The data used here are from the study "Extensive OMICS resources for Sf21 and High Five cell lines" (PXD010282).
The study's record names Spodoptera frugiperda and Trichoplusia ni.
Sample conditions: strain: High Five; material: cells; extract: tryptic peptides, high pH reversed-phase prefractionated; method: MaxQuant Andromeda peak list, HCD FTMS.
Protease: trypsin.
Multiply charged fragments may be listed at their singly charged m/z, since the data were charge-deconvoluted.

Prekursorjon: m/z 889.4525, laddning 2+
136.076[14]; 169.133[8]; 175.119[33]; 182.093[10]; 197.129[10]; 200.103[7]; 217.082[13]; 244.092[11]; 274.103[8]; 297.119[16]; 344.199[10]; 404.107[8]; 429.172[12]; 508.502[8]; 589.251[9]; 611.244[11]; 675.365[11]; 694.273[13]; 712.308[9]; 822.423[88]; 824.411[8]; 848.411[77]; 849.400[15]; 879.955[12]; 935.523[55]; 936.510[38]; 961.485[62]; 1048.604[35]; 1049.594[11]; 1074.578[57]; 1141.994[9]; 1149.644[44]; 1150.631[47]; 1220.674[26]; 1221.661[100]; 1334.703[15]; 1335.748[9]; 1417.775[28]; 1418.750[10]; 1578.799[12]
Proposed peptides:
1) SEGSPVFLIGTELASDR: 0.99
Chemical formula: C77H124N20O28
Explained intensity: 23%
Protein's organism: Trichoplusia ni
Order taken from the database: S1-E2, P5-F7, G10-D16
Interpreted peaks:
- 175.119: y1+
- 217.082: b2+
- 274.103: b3+
- 344.199: int. PVF
- 848.411: y8+
- 1074.578: y10+
- 1417.775: y13+